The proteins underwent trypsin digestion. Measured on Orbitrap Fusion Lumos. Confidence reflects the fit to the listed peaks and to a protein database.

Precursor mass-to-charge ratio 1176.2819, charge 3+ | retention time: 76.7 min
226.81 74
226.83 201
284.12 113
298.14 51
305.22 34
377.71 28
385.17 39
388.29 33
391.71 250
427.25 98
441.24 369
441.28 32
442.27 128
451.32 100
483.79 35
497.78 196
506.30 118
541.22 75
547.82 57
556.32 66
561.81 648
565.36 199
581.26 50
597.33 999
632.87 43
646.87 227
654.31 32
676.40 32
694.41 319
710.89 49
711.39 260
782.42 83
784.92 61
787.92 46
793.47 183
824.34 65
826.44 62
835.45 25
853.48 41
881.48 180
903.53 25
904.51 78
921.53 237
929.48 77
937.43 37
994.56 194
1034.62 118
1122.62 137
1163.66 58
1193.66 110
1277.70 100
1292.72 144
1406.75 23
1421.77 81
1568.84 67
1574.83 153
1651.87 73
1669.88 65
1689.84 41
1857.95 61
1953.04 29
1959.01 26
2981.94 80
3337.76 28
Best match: [TMTpro]-HGGPEVLQAVEFTPADPAENEIQVENK[TMTpro]
Certainty: 99%
Calculated mass: 3525.8237 Da; Mass error: +0.1 ppm; Matched intensity: 85%; Backbone bonds with an ion: 21 of 26; Precursor neutral mass: 3525.824 Da; Order not fixed by the main ion series: P4-E5, P14-D16, P17-A18
Ion assignments: 597.33 (b9^2+) | 561.81 (b8^2+) | 441.24 (b6^2+) | 694.41 (y3) | 711.39 (b11^2+) | 391.71 (b5^2+) | 921.53 (y5) | 646.87 (b10^2+) | 565.36 (y2) | 497.78 (b7^2+) | 994.56 (b7) | 793.47 (y4) | 881.48 (b6) | 1574.83 (y11) | 1292.72 (b10) | 1122.62 (b8) | 442.27 (b1) | 1034.62 (y6) | 284.12 (internal GPE) | 1193.66 (b9) | 1277.70 (y8) | 451.32 (y1) | 1421.77 (b11) | 904.51 (y5-17) | 929.48 (y14^2+) | 541.22 (internal PAENE) | 1651.87 (b13-18) | 1568.84 (b12) | 556.32 (b3) | 1669.88 (b13) | 826.44 (b13-18^2+) | 784.92 (b12^2+) | 1857.95 (y14) | 1163.66 (y7) | 298.14 (internal PAE) | 581.26 (internal PADPAE) | 787.92 (y11^2+) | 853.48 (a6) | 385.17 (internal TPAD) | 305.22 (whole tag) | 676.40 (y3-18) | 654.31 (internal PAENEI) | 1959.01 (y15) | 835.45 (b13^2+) | 903.53 (y5-18) | 1406.75 (y9)